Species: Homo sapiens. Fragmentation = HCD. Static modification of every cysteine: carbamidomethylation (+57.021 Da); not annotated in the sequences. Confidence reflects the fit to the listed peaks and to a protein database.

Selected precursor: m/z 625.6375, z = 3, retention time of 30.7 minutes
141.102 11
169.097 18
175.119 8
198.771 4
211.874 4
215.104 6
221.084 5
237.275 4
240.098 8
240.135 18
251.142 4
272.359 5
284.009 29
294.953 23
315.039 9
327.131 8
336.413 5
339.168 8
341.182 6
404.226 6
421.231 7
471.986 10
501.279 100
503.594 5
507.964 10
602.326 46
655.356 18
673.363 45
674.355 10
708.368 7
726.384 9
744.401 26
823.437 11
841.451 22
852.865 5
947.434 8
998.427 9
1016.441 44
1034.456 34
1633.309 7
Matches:
1. (-17.03)-QAGSPLHGDTSPAATPTQR (prob. 0.99)
Mods: cyclisation to pyroglutamate on the N-terminus; Chemical formula: C78H123N25O29; Mass error: -0.6 ppm; Cleavages seen: 9 of 18; Source protein: Connector enhancer of kinase suppressor of ras 1 (CNKSR1, Q969H4); Location: 542-560; Taxon: Homo sapiens
Peak labels: internal PA-CO (141.10) | internal PA (169.10) | y1 (175.12) | b3 (240.10) | internal PAA (240.14) | y4^2+ (251.14) | b4 (327.13) | internal PAAT (341.18) | y3 (404.23) | y8^2+ (421.23) | y4 (501.28) | y5 (602.33) | y6-H2O (655.36) | y6 (673.36) | y7-H2O (726.38) | y7 (744.40) | y8-H2O (823.44) | y8 (841.45) | b11-H2O (1016.44) | b11 (1034.46)